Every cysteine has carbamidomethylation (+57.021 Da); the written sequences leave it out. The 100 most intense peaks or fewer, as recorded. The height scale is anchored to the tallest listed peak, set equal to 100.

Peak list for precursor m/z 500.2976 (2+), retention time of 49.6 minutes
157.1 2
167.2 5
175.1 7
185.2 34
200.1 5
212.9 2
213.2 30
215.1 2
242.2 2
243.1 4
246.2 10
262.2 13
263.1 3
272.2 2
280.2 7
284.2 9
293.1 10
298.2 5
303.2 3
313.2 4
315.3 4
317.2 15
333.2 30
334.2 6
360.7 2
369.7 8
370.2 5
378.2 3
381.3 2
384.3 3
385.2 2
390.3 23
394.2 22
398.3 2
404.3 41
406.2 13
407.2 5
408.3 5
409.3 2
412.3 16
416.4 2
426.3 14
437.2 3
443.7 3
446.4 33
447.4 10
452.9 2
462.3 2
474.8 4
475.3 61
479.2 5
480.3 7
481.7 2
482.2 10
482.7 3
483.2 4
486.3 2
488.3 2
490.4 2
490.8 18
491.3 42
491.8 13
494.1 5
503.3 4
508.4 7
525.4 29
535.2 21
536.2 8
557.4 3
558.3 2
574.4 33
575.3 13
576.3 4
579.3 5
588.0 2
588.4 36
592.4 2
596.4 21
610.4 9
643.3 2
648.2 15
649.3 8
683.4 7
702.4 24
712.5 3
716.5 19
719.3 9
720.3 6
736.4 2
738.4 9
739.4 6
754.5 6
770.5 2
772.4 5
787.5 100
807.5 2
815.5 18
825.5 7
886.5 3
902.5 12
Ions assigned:
y1-18: 157.1
y1: 175.1
a2: 185.2
b2: 213.2
y2: 246.2
b3: 284.2
y3: 317.2
a4: 384.3
b4-18 or y8(2+): 394.2
y4: 404.3
b4: 412.3
y5: 475.3
precursor-18(2+): 491.3
b5-17: 508.4
b5: 525.4
b6-17: 579.3
y6: 588.4
b6: 596.4
b7: 683.4
y7: 716.5
b8-18: 736.4
b8: 754.5
y8-17: 770.5
y8: 787.5
b9-18: 807.5
b9: 825.5
y9: 886.5
Candidate: LVAQLASAAR
Estimated probability: 99%
Other candidates: -
Error: -6.6 ppm | From protein: Phospho-2-dehydro-3-deoxyheptonate aldolase (AB1Y20_015825, A0AB34K1K0) | Order taken from the database: none

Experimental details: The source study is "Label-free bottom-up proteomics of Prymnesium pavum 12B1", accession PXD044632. Source species: Prymnesium parvum. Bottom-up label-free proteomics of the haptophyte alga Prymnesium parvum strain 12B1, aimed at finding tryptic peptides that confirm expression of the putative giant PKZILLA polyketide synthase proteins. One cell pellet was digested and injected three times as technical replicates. Sample details: strain: 12B1; material: lyophilized cell pellet; extract: tryptic peptides (urea/SDS lysate). enzyme=trypsin. Run on Orbitrap Fusion, fragmented with CID. Low-resolution MS/MS; allow 0.5 m/z on fragment masses.